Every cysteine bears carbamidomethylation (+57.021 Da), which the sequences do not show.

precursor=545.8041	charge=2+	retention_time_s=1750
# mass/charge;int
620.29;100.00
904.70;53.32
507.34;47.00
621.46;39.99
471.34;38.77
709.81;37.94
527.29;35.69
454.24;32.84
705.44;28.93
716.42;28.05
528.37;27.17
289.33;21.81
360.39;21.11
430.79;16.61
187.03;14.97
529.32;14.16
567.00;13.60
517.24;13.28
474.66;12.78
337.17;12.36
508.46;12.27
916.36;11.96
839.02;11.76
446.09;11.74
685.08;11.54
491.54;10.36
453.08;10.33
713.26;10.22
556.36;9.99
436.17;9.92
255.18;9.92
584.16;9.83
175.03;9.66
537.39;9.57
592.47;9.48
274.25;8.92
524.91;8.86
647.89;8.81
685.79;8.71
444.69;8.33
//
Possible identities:
#1 SVGNIIFANR, confident
Molecular formula: C48H79N15O14 | Precursor error: +0.5 ppm | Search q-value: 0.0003 | Measured neutral mass: 1089.594 Da | Order not shown by the fragments: S1-V2, G3-I5
Peak labels: y5 620.29, y8 904.70, y4 507.34, y5 M+1 621.46, b5 471.34, b5-NH3 454.24, y6-NH3 716.42, y2 289.33, y3 360.39, b2 187.03, y4 M+1 508.46, y1 175.03

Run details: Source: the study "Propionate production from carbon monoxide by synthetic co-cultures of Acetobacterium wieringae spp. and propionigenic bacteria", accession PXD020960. The study covers Acetobacterium wieringae and Anaerotignum neopropionicum DSM 3847. The sample: strain: Acetobacterium wieringae strain JM + Anaerotignum neopropionicum DSM 3847; material: cell pellet; treatment: carbon monoxide with 20 mM acetate; medium: basal medium with 1 mM formate, 0.1 g/L yeast extract, 20 mM acetate, CO/N2/CO2 (50:30:20) headspace; time: day 4; extract: SDS lysate, in-gel trypsin digest; fraction: gel slice 1. For digestion, trypsin was used. MS2 spectra: CID, acquired on LTQ Orbitrap. The fragment scans are low resolution (about ±0.5 m/z).